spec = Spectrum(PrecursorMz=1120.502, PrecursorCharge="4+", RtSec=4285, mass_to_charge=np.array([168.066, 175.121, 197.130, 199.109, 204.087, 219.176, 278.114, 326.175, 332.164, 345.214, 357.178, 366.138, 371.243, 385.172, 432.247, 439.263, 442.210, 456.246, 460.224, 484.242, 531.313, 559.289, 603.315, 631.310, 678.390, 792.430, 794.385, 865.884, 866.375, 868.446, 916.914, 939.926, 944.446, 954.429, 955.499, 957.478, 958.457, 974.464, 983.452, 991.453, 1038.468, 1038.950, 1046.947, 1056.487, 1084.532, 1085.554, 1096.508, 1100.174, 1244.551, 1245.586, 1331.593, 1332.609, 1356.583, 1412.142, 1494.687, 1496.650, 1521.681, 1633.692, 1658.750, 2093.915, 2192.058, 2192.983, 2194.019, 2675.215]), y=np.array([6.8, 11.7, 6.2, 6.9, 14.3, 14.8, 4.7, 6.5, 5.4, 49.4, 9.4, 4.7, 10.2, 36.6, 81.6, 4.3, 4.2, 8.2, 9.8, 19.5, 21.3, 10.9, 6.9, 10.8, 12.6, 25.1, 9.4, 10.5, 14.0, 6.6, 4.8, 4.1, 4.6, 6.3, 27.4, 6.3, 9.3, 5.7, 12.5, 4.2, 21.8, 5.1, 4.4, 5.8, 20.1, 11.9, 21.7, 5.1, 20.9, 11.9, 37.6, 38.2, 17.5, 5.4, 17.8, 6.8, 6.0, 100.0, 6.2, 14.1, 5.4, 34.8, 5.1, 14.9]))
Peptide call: unassigned
Neutral mass: 4477.979 Da

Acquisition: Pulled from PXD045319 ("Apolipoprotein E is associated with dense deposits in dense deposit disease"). Derived from Homo sapiens. Sample conditions: material: laser-microdissected glomeruli (FFPE kidney biopsy); clinical group: dense deposit disease. The peptides result from digestion with trypsin.